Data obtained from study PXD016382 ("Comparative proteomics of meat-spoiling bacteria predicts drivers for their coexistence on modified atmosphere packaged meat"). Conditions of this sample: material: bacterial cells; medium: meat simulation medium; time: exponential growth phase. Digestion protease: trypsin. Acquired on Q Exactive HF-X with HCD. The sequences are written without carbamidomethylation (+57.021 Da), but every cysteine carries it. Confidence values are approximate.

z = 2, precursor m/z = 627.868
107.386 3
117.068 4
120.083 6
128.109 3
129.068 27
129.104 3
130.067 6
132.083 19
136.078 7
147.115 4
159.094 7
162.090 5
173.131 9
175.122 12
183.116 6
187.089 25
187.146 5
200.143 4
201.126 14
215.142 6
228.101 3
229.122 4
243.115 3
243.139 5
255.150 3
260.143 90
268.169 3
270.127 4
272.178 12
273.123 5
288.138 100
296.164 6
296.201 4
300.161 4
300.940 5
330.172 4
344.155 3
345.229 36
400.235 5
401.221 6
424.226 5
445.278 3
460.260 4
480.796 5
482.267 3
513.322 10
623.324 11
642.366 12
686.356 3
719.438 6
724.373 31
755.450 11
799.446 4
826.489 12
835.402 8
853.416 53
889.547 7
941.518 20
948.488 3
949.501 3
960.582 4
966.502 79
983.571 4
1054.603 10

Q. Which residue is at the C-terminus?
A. Arginine, i.e. R.

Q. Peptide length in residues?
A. Number of residues: 11.

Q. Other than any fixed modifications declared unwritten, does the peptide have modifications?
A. No modifications to list.

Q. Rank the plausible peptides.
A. VTIDALEIQPR [99%]

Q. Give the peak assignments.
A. a2 = 173.131, y1 = 175.122, b2-H2O = 183.116, b2 = 201.126, y2-NH3 = 255.150, y2 = 272.178, b3-H2O = 296.201, internal IDA = 300.161, internal TID = 330.172, y3 = 400.235, b5-H2O = 482.267, y4 = 513.322, y5 = 642.366, y6 = 755.450, y7 = 826.489, y8 = 941.518, y9 = 1054.603
Likely co-fragmented peptide: TWIETYDGLR, charge 2, m/z 627.32; its peaks: b2 = 288.138, y3 = 345.229, b3 = 401.221, y4 = 460.260, y5 = 623.324, y6 = 724.373, y7 = 853.416, y8 = 966.502